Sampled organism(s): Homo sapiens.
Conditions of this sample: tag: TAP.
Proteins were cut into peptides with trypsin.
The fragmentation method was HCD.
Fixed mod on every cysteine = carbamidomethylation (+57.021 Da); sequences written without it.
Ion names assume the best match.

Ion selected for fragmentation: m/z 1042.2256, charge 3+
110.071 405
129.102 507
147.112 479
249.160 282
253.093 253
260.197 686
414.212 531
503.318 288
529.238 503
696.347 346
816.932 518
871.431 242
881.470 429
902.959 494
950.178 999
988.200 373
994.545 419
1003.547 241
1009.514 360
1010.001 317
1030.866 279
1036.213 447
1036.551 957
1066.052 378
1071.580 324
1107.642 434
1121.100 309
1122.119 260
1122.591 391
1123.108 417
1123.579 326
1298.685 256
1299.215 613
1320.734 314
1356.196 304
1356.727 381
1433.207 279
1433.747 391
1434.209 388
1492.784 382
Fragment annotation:
mz,ion
147.112,y1
260.197,y2
503.318,y5
881.470,y8
994.545,y9
1107.642,y10
1320.734,y12
1492.784,y14
1071.580,y19++
1121.100,y20++
414.212,b3
529.238,b4
696.347,b11++
816.932,b13++
902.959,b15++
1009.514,b17++
1066.052,b18++
1122.591,b19++
1433.207,b25++
129.102,y1-H2O
249.160,a2
1036.213,prec-H2O+++
1036.551,prec-NH3+++
253.093,HD internal
110.071,immonium H
Rank 1: YLHDNQIVHRDIKGDNVLINTYSGVLK
Match confidence: 0.99
Elemental formula: C139H222N40O42
Calculated mass: 3123.6465 Da
Share of listed intensity explained: 65%
Measured neutral mass: 3123.655 Da